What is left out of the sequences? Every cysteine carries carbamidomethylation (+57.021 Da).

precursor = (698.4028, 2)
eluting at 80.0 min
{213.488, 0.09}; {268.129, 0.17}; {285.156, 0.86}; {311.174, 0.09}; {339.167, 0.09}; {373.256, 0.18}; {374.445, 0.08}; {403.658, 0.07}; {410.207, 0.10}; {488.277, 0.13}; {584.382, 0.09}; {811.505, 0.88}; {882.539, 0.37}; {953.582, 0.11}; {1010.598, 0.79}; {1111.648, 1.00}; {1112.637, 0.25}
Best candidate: NK(ac)TGAAPIIDVVR [98%]
Elemental formula: C61H106N18O19
Precursor mass error: +2.1 ppm
Intensity explained: 81%
Backbone bonds with an ion: 6 of 12
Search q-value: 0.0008
Organism: Homo sapiens
Measured neutral mass: 1394.791 Da
Marked peaks: b2-NH3 (268.129); b2 (285.156); y3 (373.256); y7 (811.505); y8 (882.539); y9 (953.582); y10 (1010.598); y11 (1111.648)

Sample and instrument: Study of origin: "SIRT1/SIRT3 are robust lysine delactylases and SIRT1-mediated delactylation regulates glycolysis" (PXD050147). The analysed material came from Homo sapiens. Experimental condition: strain: HepG2; material: cells; health: hepatoblastoma; genotype: wild type; extract: lysine acetylation peptide enrichment (pan anti-Kac). The sample was digested using trypsin. How were the spectra acquired? On Q Exactive HF, using HCD.